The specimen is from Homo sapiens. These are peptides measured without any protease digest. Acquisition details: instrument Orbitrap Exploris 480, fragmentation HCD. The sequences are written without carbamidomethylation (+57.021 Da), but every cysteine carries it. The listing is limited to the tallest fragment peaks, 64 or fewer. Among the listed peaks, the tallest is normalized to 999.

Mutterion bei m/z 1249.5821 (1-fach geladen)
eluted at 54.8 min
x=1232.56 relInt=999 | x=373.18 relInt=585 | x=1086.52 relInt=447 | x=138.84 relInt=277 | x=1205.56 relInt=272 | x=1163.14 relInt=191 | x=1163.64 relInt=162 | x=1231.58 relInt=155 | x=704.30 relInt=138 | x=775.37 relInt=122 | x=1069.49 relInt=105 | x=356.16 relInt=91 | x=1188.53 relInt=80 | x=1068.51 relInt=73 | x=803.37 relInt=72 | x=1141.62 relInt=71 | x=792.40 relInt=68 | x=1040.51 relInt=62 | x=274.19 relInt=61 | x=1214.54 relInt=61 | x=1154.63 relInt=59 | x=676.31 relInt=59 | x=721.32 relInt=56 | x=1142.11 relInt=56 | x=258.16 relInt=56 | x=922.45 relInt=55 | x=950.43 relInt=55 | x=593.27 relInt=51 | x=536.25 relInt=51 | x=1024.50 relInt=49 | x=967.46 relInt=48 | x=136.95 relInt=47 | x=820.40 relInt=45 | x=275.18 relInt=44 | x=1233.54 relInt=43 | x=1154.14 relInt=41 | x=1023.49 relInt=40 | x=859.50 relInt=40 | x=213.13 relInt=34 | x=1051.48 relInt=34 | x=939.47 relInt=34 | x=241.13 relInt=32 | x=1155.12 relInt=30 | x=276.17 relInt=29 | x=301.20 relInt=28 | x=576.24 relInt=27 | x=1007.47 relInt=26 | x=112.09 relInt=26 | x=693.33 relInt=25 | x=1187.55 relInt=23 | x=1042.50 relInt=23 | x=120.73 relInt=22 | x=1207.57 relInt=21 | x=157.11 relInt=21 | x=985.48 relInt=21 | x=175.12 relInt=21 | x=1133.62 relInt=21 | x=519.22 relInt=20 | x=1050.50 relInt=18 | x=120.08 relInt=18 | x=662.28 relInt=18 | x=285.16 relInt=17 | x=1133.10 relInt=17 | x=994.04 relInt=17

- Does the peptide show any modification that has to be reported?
  No reportable modification.

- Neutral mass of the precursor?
  That works out to 1248.575 Da: (m/z − 1.00728) × 1.

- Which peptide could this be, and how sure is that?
    RTDYGQVFTY, high

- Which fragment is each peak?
  1232.56 = parent-NH3+ | 373.18 = b3+ | 1231.58 = parent-H2O+ | 704.30 = b6-NH3+ | 1068.51 = b9+ | 803.37 = b7-NH3+ | 792.40 = a7+ | 1040.51 = a9+ | 721.32 = b6+ | 258.16 = b2+ | 950.43 = b8-NH3+ | 593.27 = b5+ | 536.25 = b4+ | 967.46 = b8+ | 820.40 = b7+ | 1051.48 = b9-NH3+ | 939.47 = a8+ | 576.24 = b5-NH3+ | 112.09 = imm R-NH3 | 693.33 = a6+ | 1050.50 = b9-H2O+ | 120.08 = imm F | 285.16 = internal-GQV

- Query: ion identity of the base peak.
  The ion observed at m/z 1232.56 is parent-NH3+. It represents the whole peptide after loss of ammonia.